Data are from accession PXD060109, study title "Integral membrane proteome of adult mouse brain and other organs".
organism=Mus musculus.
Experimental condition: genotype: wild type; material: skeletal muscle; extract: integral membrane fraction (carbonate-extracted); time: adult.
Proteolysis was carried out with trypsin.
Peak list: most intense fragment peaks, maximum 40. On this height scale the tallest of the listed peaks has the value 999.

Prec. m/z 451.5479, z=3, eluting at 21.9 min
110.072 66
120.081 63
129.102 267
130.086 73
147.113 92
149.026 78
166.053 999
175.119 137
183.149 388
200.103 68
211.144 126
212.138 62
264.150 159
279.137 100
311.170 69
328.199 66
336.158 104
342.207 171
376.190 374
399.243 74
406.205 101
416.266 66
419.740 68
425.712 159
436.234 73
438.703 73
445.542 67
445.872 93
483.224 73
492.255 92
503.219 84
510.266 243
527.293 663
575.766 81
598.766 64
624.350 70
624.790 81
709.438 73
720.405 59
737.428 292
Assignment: SGSRDREEGGFR [probable]
Elemental formula: C53H85N21O21; Monoisotopic mass: 1351.6229 Da; Error: -0.8 ppm; Species: Mus musculus; Observed mass: 1351.622 Da
Fragment assignments:
mz,ion
175.119,y1
436.234,y4
425.712,y7++
483.224,y8++
503.219,b5
624.790,y11-NH3++
445.542,parent-H2O+++
445.872,parent-NH3+++
120.081,imm. F
Probable second peptide in the scan: KAQAQPIM[+15.9949] [z=2] - y1 166.053, y2 279.137, b3 328.199, y3 376.190, b5 527.293, b6 624.350, b7 737.428